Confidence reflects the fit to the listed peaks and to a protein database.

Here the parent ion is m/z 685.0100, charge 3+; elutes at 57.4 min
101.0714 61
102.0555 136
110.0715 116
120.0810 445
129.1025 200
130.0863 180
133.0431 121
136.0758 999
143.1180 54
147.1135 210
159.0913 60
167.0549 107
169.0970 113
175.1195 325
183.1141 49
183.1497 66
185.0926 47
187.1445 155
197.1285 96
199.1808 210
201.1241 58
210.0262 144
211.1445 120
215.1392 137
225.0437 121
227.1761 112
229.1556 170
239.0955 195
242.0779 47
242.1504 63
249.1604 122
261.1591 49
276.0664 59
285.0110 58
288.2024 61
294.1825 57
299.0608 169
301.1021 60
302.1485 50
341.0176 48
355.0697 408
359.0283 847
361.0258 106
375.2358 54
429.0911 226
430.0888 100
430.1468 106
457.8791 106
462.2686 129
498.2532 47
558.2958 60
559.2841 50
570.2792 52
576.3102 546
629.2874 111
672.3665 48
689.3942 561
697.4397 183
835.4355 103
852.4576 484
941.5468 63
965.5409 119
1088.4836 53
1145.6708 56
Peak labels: immonium Q 101.0714 | immonium C(cam) 133.0431 | immonium Y 136.0758 | y1 175.1195 | b3-H2O 242.0779 | y2 288.2024 | y3 375.2358 | y4 462.2686 | y5-H2O 558.2958 | y5-NH3 559.2841 | y5 576.3102 | b6 629.2874 | y6-NH3 672.3665 | y6 689.3942 | y7-NH3 835.4355 | y7 852.4576 | y8 965.5409
Best match: N(deam)SGIQQLC(cam)DALYLNSSLR (confidence 0.65); NSGIQQ(deam)LC(cam)DALYLNSSLR (confidence 0.10); NSGIQ(deam)QLC(cam)DALYLNSSLR (confidence 0.05); something unlisted (confidence 0.20)

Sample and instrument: Organism(s): Homo sapiens. Recorded for this sample: material: ejaculated spermatozoa. Protease used: trypsin. Ions fragmented via HCD.